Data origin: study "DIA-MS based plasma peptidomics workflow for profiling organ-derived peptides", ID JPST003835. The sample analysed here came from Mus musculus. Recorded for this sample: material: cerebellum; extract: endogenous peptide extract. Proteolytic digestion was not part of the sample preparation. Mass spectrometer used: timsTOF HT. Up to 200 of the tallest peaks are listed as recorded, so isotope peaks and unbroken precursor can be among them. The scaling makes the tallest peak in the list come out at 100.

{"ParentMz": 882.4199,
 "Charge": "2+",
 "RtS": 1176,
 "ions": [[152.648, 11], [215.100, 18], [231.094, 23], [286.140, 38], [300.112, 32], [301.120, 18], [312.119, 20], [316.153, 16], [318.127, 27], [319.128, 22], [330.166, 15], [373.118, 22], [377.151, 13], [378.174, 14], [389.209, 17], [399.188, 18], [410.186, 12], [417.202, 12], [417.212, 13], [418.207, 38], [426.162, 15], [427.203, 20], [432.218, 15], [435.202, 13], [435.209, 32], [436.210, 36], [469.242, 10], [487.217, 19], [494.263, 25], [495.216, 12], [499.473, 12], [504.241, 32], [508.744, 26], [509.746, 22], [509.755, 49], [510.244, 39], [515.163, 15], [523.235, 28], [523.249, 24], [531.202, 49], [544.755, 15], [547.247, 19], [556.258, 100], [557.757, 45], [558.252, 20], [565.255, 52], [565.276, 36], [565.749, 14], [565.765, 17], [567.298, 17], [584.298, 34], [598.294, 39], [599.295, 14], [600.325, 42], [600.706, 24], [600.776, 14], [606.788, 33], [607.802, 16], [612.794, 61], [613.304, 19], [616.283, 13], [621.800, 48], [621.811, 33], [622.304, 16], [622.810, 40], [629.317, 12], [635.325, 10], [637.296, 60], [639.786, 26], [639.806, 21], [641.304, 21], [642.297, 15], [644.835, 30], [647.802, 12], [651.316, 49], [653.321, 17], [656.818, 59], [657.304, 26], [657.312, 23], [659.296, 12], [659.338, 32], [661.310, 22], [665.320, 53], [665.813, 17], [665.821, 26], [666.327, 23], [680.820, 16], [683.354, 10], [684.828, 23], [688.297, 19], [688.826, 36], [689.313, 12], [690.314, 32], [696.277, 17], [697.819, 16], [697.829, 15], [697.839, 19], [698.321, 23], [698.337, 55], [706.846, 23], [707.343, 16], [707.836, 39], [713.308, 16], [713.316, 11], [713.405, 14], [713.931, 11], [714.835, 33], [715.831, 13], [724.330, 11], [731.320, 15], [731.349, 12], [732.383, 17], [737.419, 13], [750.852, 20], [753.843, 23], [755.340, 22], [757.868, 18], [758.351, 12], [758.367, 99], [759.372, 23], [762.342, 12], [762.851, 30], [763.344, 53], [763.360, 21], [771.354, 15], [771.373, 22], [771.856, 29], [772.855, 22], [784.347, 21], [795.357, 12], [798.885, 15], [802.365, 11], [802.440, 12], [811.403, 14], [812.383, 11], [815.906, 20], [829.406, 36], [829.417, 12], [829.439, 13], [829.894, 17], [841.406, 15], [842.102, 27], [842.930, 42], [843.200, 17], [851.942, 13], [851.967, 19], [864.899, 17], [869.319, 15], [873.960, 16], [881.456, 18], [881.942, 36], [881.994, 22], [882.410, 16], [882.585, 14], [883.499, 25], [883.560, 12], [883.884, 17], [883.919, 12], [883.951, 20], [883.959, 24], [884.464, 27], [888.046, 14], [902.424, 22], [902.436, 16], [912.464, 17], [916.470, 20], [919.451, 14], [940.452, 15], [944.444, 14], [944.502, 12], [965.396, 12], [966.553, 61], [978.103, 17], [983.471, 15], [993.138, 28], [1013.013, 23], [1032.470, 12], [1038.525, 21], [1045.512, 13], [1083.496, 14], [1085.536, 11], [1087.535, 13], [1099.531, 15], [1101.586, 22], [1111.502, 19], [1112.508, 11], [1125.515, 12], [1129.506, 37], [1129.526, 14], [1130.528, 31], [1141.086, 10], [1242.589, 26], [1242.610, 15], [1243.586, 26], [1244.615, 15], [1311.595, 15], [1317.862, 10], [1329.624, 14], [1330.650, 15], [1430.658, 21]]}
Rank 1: [+42.0106]-ATDNSKVADGQISTEVS
ID confidence: very strong
PTMs: acetylation on the N-terminus | Elemental formula: C71H118N20O32 | Mass error: +1.8 ppm | Intensity explained: 25% | Bond coverage: 11 of 16
Peak assignments: {"435.209": "y4", "635.325": "y6", "215.100": "b2", "531.202": "b5", "659.296": "b6", "758.367": "b7", "829.406": "b8", "944.444": "b9", "1129.506": "b11", "565.255": "b11++", "1242.589": "b12", "621.800": "b12++", "1329.624": "b13", "665.320": "b13++", "1430.658": "b14", "829.894": "b16++", "316.153": "y3-H2O", "417.202": "y4-H2O", "1087.535": "y11-H2O", "312.119": "b3-H2O", "426.162": "b4-H2O", "811.403": "b8-H2O", "812.383": "b8-NH3", "1111.502": "b11-H2O", "556.258": "b11-H2O++", "612.794": "b12-H2O++", "1311.595": "b13-H2O", "706.846": "b14-H2O++", "771.354": "b15-H2O++", "771.856": "b15-NH3++", "882.410": "precursor++", "286.140": "VAD internal", "318.127": "STE internal", "330.166": "TEV internal", "622.304": "b12++ 13C", "665.821": "b13++ 13C", "666.327": "b13++ 13C2", "707.343": "b14-H2O++ 13C", "759.372": "b7 13C", "1112.508": "b11-H2O 13C", "1243.586": "b12 13C"}